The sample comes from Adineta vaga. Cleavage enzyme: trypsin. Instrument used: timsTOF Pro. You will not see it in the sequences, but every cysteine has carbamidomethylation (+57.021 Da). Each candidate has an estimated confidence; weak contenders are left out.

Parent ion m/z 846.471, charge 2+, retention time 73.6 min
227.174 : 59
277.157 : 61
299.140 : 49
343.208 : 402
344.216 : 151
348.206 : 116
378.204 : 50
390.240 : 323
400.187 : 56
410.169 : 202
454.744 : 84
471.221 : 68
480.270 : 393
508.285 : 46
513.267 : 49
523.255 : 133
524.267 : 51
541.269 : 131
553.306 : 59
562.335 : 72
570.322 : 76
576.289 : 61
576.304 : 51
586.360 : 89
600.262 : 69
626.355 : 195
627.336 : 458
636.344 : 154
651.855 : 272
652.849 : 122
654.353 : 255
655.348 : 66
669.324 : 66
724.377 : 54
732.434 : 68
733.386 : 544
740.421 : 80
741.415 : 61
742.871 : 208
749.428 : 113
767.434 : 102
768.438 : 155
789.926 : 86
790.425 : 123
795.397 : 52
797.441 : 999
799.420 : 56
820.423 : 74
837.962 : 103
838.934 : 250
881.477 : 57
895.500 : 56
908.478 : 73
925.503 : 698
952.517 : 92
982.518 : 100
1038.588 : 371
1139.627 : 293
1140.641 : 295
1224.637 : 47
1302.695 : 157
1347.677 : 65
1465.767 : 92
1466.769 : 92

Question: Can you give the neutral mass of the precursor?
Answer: It comes to 1690.927 Da, via (m/z − 1.00728) × 2.

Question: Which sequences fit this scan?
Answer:
#1 ILYYTLQGLFHPAR (prob. 0.99)

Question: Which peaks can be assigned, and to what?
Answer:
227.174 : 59 [b2]
277.157 : 61 [LY internal]
299.140 : 49 [unassigned]
343.208 : 402 [y3]
344.216 : 151 [unassigned]
348.206 : 116 [unassigned]
378.204 : 50 [YTL internal]
390.240 : 323 [b3]
400.187 : 56 [unassigned]
410.169 : 202 [unassigned]
454.744 : 84 [y8-NH3^2]
471.221 : 68 [unassigned]
480.270 : 393 [y4]
508.285 : 46 [unassigned]
513.267 : 49 [unassigned]
523.255 : 133 [unassigned]
524.267 : 51 [unassigned]
541.269 : 131 [LYYT internal]
553.306 : 59 [b4]
562.335 : 72 [unassigned]
570.322 : 76 [y10^2]
576.289 : 61 [unassigned]
576.304 : 51 [unassigned]
586.360 : 89 [unassigned]
600.262 : 69 [unassigned]
626.355 : 195 [a5]
627.336 : 458 [y5]
636.344 : 154 [b5-H2O]
651.855 : 272 [y11^2]
652.849 : 122 [unassigned]
654.353 : 255 [b5]
655.348 : 66 [unassigned]
669.324 : 66 [unassigned]
724.377 : 54 [y12-H2O^2]
732.434 : 68 [unassigned]
733.386 : 544 [y12^2]
740.421 : 80 [y6]
741.415 : 61 [unassigned]
742.871 : 208 [unassigned]
749.428 : 113 [b6-H2O]
767.434 : 102 [b6]
768.438 : 155 [unassigned]
789.926 : 86 [y13^2]
790.425 : 123 [y13^2+i]
795.397 : 52 [unassigned]
797.441 : 999 [y7]
799.420 : 56 [unassigned]
820.423 : 74 [unassigned]
837.962 : 103 [p-NH3^2]
838.934 : 250 [unassigned]
881.477 : 57 [unassigned]
895.500 : 56 [b7]
908.478 : 73 [y8-NH3]
925.503 : 698 [y8]
952.517 : 92 [b8]
982.518 : 100 [unassigned]
1038.588 : 371 [y9]
1139.627 : 293 [y10]
1140.641 : 295 [unassigned]
1224.637 : 47 [unassigned]
1302.695 : 157 [y11]
1347.677 : 65 [unassigned]
1465.767 : 92 [y12]
1466.769 : 92 [y12+i]

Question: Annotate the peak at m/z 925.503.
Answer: It is y8 at m/z 925.503: the last 8 residues (QGLFHPAR), charge 1+.